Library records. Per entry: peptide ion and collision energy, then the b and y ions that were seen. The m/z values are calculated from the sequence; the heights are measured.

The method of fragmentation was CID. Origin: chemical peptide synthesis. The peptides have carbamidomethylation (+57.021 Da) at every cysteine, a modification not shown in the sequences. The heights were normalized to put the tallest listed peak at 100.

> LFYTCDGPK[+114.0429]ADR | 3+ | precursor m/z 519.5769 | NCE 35
mass:175.1190, height:1, ann:y1 / mass:261.1598, height:10, ann:b2 /
mass:350.6905, height:2, ann:y5²⁺ / mass:361.1830, height:2, ann:y3 /
mass:379.2012, height:7, ann:y6²⁺ / mass:424.2231, height:2, ann:b3 /
mass:436.7147, height:1, ann:y7²⁺ / mass:567.2538, height:11, ann:y9²⁺ /
mass:603.3209, height:3, ann:y4 / mass:634.2924, height:1, ann:b10²⁺ /
mass:648.7855, height:100, ann:y10²⁺ / mass:685.3014, height:2, ann:b5 /
mass:691.8059, height:2, ann:b11²⁺ / mass:700.3737, height:2, ann:y5 /
mass:722.3197, height:6, ann:y11²⁺ / mass:757.3951, height:2, ann:y6 /
mass:800.3284, height:1, ann:b6

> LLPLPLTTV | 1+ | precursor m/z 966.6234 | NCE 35
mass:437.3122, height:2, ann:b4 / mass:530.3184, height:69, ann:y5 /
mass:534.3650, height:2, ann:b5 / mass:643.4025, height:1, ann:y6 /
mass:647.4490, height:9, ann:b6 / mass:740.4553, height:100, ann:y7 /
mass:748.4968, height:14, ann:b7 / mass:849.5444, height:18, ann:b8 /
mass:853.5393, height:2, ann:y8

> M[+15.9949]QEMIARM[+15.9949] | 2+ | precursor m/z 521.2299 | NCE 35
mass:166.0532, height:41, ann:y1 / mass:276.1013, height:36, ann:b2 /
mass:322.1544, height:27, ann:y2 / mass:383.6830, height:68, ann:y6²⁺ /
mass:393.1915, height:82, ann:y3 / mass:405.1439, height:45, ann:b3 /
mass:438.7069, height:36, ann:b7²⁺ / mass:447.7122, height:9, ann:y7²⁺ /
mass:506.2755, height:59, ann:y4 / mass:536.1843, height:18, ann:b4 /
mass:637.3160, height:73, ann:y5 / mass:649.2684, height:23, ann:b5 /
mass:720.3055, height:9, ann:b6 / mass:766.3586, height:100, ann:y6 /
mass:876.4066, height:55, ann:b7 / mass:894.4172, height:5, ann:y7

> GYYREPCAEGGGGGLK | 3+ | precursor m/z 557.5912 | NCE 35
mass:221.0921, height:5, ann:b2 / mass:373.1956, height:4, ann:y9²⁺ /
mass:374.2398, height:2, ann:y4 / mass:383.6796, height:2, ann:b6²⁺ /
mass:384.1554, height:2, ann:b3 / mass:431.2613, height:2, ann:y5 /
mass:453.2109, height:5, ann:y10²⁺ / mass:463.6949, height:26, ann:b7²⁺ /
mass:488.2827, height:8, ann:y6 / mass:499.2134, height:35, ann:b8²⁺ /
mass:501.7373, height:13, ann:y11²⁺ / mass:540.2565, height:7, ann:b4 /
mass:545.3042, height:45, ann:y7 / mass:563.7347, height:2, ann:b9²⁺ /
mass:592.2455, height:7, ann:b10²⁺ / mass:620.7562, height:2, ann:b11²⁺ /
mass:644.3091, height:16, ann:y13²⁺ / mass:669.2991, height:12, ann:b5 /
mass:674.3468, height:25, ann:y8 / mass:677.7776, height:2, ann:b13²⁺ /
mass:706.2884, height:2, ann:b14²⁺ / mass:725.8408, height:100, ann:y14²⁺ /
mass:745.3839, height:17, ann:y9 / mass:762.8304, height:5, ann:b15²⁺ /
mass:926.3825, height:5, ann:b7 / mass:997.4196, height:5, ann:b8

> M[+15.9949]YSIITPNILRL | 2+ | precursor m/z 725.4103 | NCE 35
mass:288.2030, height:8, ann:y2 / mass:311.1060, height:27, ann:b2 /
mass:398.1380, height:11, ann:b3 / mass:401.2871, height:12, ann:y3 /
mass:413.7609, height:1, ann:y7²⁺ / mass:470.3029, height:2, ann:y8²⁺ /
mass:511.2221, height:14, ann:b4 / mass:514.3712, height:4, ann:y4 /
mass:526.8450, height:2, ann:y9²⁺ / mass:570.3610, height:2, ann:y10²⁺ /
mass:624.3062, height:36, ann:b5 / mass:628.4141, height:7, ann:y5 /
mass:651.8926, height:14, ann:y11²⁺ / mass:659.8630, height:62, ann:b11²⁺ /
mass:822.4066, height:1, ann:b7 / mass:826.5145, height:100, ann:y7 /
mass:936.4495, height:4, ann:b8 / mass:939.5986, height:90, ann:y8 /
mass:1049.5336, height:9, ann:b9 / mass:1052.6826, height:27, ann:y9 /
mass:1139.7147, height:28, ann:y10 / mass:1162.6177, height:8, ann:b10 /
mass:1302.7780, height:2, ann:y11 / mass:1318.7188, height:1, ann:b11

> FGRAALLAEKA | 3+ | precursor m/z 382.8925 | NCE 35
mass:209.6185, height:8, ann:y4²⁺ / mass:218.1499, height:4, ann:y2 /
mass:252.1399, height:2, ann:b5²⁺ / mass:266.1605, height:39, ann:y5²⁺ /
mass:308.6819, height:23, ann:b6²⁺ / mass:322.7025, height:5, ann:y6²⁺ /
mass:347.1925, height:17, ann:y3 / mass:361.1983, height:4, ann:b3 /
mass:365.2239, height:56, ann:b7²⁺ / mass:400.7425, height:7, ann:b8²⁺ /
mass:418.2296, height:100, ann:y4 / mass:432.2354, height:2, ann:b4 /
mass:465.2638, height:1, ann:b9²⁺ / mass:471.7902, height:2, ann:y9²⁺ /
mass:500.3009, height:7, ann:y10²⁺ / mass:503.2725, height:9, ann:b5 /
mass:529.3113, height:3, ann:b10²⁺ / mass:531.3137, height:34, ann:y5 /
mass:616.3566, height:38, ann:b6 / mass:644.3978, height:2, ann:y6 /
mass:729.4406, height:5, ann:b7

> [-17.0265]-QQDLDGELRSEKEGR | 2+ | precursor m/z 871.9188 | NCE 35
mass:355.1248, height:2, ann:b3 / mass:361.1830, height:1, ann:y3 /
mass:468.2089, height:1, ann:b4 / mass:487.7725, height:22, ann:y8²⁺ /
mass:489.2780, height:7, ann:y4 / mass:563.2622, height:3, ann:b10²⁺ /
mass:580.8046, height:100, ann:y10²⁺ / mass:638.3180, height:2, ann:y11²⁺ /
mass:694.8600, height:40, ann:y12²⁺ / mass:705.3526, height:6, ann:y6 /
mass:752.3735, height:1, ann:y13²⁺ / mass:1038.4851, height:2, ann:b9 /
mass:1254.5597, height:6, ann:b11 / mass:1382.6547, height:1, ann:b12 /
mass:1511.6973, height:7, ann:b13 / mass:1568.7188, height:1, ann:b14

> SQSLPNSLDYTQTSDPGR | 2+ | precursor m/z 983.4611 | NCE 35
mass:303.1299, height:3, ann:b3 / mass:329.1932, height:42, ann:y3 /
mass:416.2140, height:4, ann:b4 / mass:444.2201, height:7, ann:y4 /
mass:513.2667, height:1, ann:b5 / mass:531.2521, height:6, ann:y5 /
mass:626.7938, height:1, ann:y11²⁺ / mass:627.3097, height:5, ann:b6 /
mass:632.2998, height:18, ann:y6 / mass:670.3099, height:1, ann:y12²⁺ /
mass:714.3417, height:2, ann:b7 / mass:727.3313, height:2, ann:y13²⁺ /
mass:760.3584, height:11, ann:y7 / mass:775.8577, height:69, ann:y14²⁺ /
mass:827.4258, height:6, ann:b8 / mass:832.3997, height:19, ann:y15²⁺ /
mass:861.4061, height:29, ann:y8 / mass:875.9158, height:22, ann:y16²⁺ /
mass:939.9451, height:11, ann:y17²⁺ / mass:942.4527, height:15, ann:b9 /
mass:1024.4694, height:21, ann:y9 / mass:1105.5160, height:8, ann:b10 /
mass:1139.4963, height:37, ann:y10 / mass:1206.5637, height:4, ann:b11 /
mass:1252.5804, height:13, ann:y11 / mass:1334.6223, height:8, ann:b12 /
mass:1339.6124, height:10, ann:y12 / mass:1435.6699, height:4, ann:b13 /
mass:1453.6554, height:3, ann:y13 / mass:1522.7020, height:6, ann:b14 /
mass:1550.7081, height:100, ann:y14 / mass:1637.7289, height:40, ann:b15 /
mass:1663.7922, height:3, ann:y15 / mass:1750.8242, height:4, ann:y16 /
mass:1791.8032, height:1, ann:b17

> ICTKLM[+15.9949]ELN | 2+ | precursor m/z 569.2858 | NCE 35
mass:246.1448, height:8, ann:y2 / mass:274.1220, height:27, ann:b2 /
mass:375.1874, height:11, ann:y3 / mass:382.2046, height:2, ann:y6²⁺ /
mass:432.7284, height:4, ann:y7²⁺ / mass:446.7170, height:30, ann:b7²⁺ /
mass:503.2646, height:100, ann:b4 / mass:512.7437, height:23, ann:y8²⁺ /
mass:522.2228, height:6, ann:y4 / mass:616.3487, height:8, ann:b5 /
mass:635.3069, height:6, ann:y5 / mass:763.3841, height:22, ann:b6 /
mass:864.4495, height:70, ann:y7 / mass:892.4267, height:20, ann:b7 /
mass:1005.5107, height:39, ann:b8 / mass:1024.4802, height:6, ann:y8

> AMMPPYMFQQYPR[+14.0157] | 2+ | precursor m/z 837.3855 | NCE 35
mass:449.2507, height:3, ann:y3 / mass:622.3000, height:2, ann:y9²⁺ /
mass:670.8264, height:100, ann:y10²⁺ / mass:691.2942, height:1, ann:b6 /
mass:736.3467, height:12, ann:y11²⁺ / mass:801.8669, height:2, ann:y12²⁺ /
mass:822.3347, height:3, ann:b7 / mass:852.4363, height:3, ann:y6 /
mass:969.4031, height:1, ann:b8 / mass:983.4767, height:2, ann:y7 /
mass:1225.5203, height:1, ann:b10 / mass:1243.5929, height:2, ann:y9 /
mass:1340.6456, height:6, ann:y10 / mass:1388.5836, height:1, ann:b11

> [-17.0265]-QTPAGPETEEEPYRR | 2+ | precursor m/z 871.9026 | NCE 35
mass:310.1397, height:16, ann:b3 / mass:331.2201, height:3, ann:y2 /
mass:381.1768, height:10, ann:b4 / mass:438.1983, height:11, ann:b5 /
mass:489.7356, height:5, ann:y7²⁺ / mass:494.2834, height:2, ann:y3 /
mass:535.2511, height:14, ann:b6 / mass:540.2595, height:85, ann:y8²⁺ /
mass:591.3362, height:86, ann:y4 / mass:653.3071, height:22, ann:y10²⁺ /
mass:664.2937, height:29, ann:b7 / mass:681.8179, height:58, ann:y11²⁺ /
mass:717.3364, height:8, ann:y12²⁺ / mass:720.3787, height:43, ann:y5 /
mass:765.8628, height:64, ann:y13²⁺ / mass:784.8468, height:1, ann:b14²⁺ /
mass:816.3867, height:3, ann:y14²⁺ / mass:849.4213, height:100, ann:y6 /
mass:894.3840, height:3, ann:b9 / mass:978.4639, height:4, ann:y7 /
mass:1023.4266, height:3, ann:b10 / mass:1079.5116, height:13, ann:y8 /
mass:1152.4691, height:2, ann:b11 / mass:1208.5542, height:1, ann:y9 /
mass:1305.6069, height:2, ann:y10 / mass:1362.6284, height:2, ann:y11 /
mass:1568.6864, height:33, ann:b14

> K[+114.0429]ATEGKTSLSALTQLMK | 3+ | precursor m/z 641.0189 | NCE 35
mass:260.1516, height:4, ann:y4²⁺ / mass:272.6399, height:3, ann:b4²⁺ /
mass:278.1533, height:9, ann:y2 / mass:301.1506, height:5, ann:b5²⁺ /
mass:310.6754, height:2, ann:y5²⁺ / mass:314.1823, height:21, ann:b2 /
mass:365.1981, height:3, ann:b6²⁺ / mass:367.2175, height:2, ann:y6²⁺ /
mass:391.2374, height:7, ann:y3 / mass:415.2299, height:14, ann:b3 /
mass:415.7220, height:13, ann:b7²⁺ / mass:446.2520, height:14, ann:y8²⁺ /
mass:459.2380, height:17, ann:b8²⁺ / mass:502.7941, height:15, ann:y9²⁺ /
mass:515.7800, height:39, ann:b9²⁺ / mass:519.2960, height:23, ann:y4 /
mass:544.2725, height:15, ann:b4 / mass:546.3101, height:6, ann:y10²⁺ /
mass:559.2960, height:41, ann:b10²⁺ / mass:594.8146, height:28, ann:b11²⁺ /
mass:596.8339, height:27, ann:y11²⁺ / mass:601.2940, height:10, ann:b5 /
mass:620.3436, height:87, ann:y5 / mass:651.3566, height:15, ann:b12²⁺ /
mass:660.8814, height:6, ann:y12²⁺ / mass:689.3922, height:21, ann:y13²⁺ /
mass:701.8804, height:11, ann:b13²⁺ / mass:729.3890, height:23, ann:b6 /
mass:733.4277, height:49, ann:y6 / mass:753.9135, height:12, ann:y14²⁺ /
mass:765.9097, height:15, ann:b14²⁺ / mass:804.4648, height:100, ann:y7 /
mass:822.4518, height:36, ann:b15²⁺ / mass:830.4366, height:9, ann:b7 /
mass:839.9558, height:14, ann:y16²⁺ / mass:887.9720, height:34, ann:b16²⁺ /
mass:891.4968, height:96, ann:y8 / mass:917.4687, height:9, ann:b8 /
mass:1004.5809, height:11, ann:y9 / mass:1030.5527, height:7, ann:b9 /
mass:1091.6129, height:5, ann:y10 / mass:1117.5847, height:2, ann:b10 /
mass:1192.6606, height:3, ann:y11

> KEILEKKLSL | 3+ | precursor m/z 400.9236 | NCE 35
mass:132.1019, height:6, ann:y1 / mass:219.1339, height:6, ann:y2 /
mass:294.7076, height:44, ann:y5²⁺ / mass:460.3130, height:11, ann:y4 /
mass:472.3130, height:22, ann:y8²⁺ / mass:491.8184, height:6, ann:b8²⁺ /
mass:535.3344, height:61, ann:b9²⁺ / mass:536.8342, height:100, ann:y9²⁺ /
mass:588.4079, height:11, ann:y5 / mass:613.3555, height:6, ann:b5